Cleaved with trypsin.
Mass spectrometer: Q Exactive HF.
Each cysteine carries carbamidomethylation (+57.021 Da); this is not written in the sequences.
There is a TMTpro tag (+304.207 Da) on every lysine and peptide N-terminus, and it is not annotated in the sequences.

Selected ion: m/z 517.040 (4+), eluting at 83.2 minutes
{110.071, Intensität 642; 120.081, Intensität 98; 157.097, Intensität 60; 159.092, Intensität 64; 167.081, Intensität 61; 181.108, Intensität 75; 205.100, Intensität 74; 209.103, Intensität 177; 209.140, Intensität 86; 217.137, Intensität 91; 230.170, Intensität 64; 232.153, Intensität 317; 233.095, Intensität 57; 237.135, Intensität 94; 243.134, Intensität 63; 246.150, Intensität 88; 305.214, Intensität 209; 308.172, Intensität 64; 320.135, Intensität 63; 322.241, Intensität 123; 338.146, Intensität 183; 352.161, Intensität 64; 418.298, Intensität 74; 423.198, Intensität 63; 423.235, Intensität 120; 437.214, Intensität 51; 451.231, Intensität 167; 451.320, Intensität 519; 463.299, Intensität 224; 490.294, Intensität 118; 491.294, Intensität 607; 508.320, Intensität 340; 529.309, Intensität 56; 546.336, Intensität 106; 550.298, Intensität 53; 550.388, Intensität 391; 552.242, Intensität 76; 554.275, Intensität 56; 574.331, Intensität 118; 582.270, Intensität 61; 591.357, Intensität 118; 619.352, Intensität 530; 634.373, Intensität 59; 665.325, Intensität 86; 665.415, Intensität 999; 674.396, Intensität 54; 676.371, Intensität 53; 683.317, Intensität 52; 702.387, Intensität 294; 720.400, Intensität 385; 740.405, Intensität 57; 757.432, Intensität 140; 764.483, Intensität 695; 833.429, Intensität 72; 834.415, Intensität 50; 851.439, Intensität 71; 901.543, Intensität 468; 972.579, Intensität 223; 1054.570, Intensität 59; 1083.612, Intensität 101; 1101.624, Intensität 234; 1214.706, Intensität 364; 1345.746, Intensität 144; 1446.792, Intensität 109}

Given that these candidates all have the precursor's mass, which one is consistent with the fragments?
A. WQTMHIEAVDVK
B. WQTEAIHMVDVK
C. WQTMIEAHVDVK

It's C: WQTMIEAHVDVK. Looking at matched b and y ions, we get 11 for A, 9 for B and 14 for C.

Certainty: 0.99
Labelled peaks:
* 110.07 = immonium H
* 159.09 = immonium W
* 181.11 = int AH-28
* 205.10 = int TM-28
* 209.10 = int AH
* 209.14 = int HV-28
* 233.10 = int TM
* 237.14 = int HV
* 243.13 = int IE
* 305.21 = cleaved tag
* 308.17 = int AHV
* 320.14 = int EAH-18
* 338.15 = int EAH
* 352.16 = int HVD
* 423.20 = int AHVD
* 437.21 = int EAHV
* 451.23 = int IEAH
* 451.32 = y1
* 463.30 = a1
* 491.29 = b1
* 550.39 = y2
* 591.36 = a2
* 619.35 = b2
* 665.42 = y3
* 702.39 = b3-18
* 720.40 = b3
* 764.48 = y4
* 833.43 = b4-18
* 834.42 = b4-17
* 851.44 = b4
* 901.54 = y5
* 972.58 = y6
* 1083.61 = y7-18
* 1101.62 = y7
* 1214.71 = y8
* 1345.75 = y9
* 1446.79 = y10